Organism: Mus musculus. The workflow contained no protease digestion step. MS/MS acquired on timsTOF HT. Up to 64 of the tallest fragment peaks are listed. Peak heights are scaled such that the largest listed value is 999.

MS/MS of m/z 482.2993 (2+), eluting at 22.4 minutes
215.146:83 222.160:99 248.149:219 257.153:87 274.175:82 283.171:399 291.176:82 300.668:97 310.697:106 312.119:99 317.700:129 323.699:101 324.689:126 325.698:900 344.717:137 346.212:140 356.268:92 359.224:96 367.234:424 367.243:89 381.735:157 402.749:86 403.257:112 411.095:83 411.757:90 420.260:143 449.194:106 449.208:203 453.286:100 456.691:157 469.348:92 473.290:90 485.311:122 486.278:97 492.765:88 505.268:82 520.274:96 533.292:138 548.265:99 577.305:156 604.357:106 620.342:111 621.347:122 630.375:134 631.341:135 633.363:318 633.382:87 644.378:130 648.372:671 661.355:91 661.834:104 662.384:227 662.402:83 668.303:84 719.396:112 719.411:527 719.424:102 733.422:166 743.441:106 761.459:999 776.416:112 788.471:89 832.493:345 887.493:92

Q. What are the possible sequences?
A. KKYEVLAL (85%)

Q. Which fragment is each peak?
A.
761.459: b6
648.372: b5
832.493: b7
420.260: b3
631.341: b5-NH3
324.689: b5^2
743.441: b6-H2O
520.274: KYEV internal
473.290: precursor-H2O^2
505.268: YEVL internal

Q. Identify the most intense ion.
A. m/z 761.459 = b6; the first 6 residues (KKYEVL), charge 1+.

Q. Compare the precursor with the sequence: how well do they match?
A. Since the calculated m/z is 482.2973, the error works out to +4.1 ppm.

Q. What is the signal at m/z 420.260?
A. That peak, m/z 420.260, is b3: the first 3 residues (KKY), charge 1+.

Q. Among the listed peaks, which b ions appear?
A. b3, b5, b6 and b7.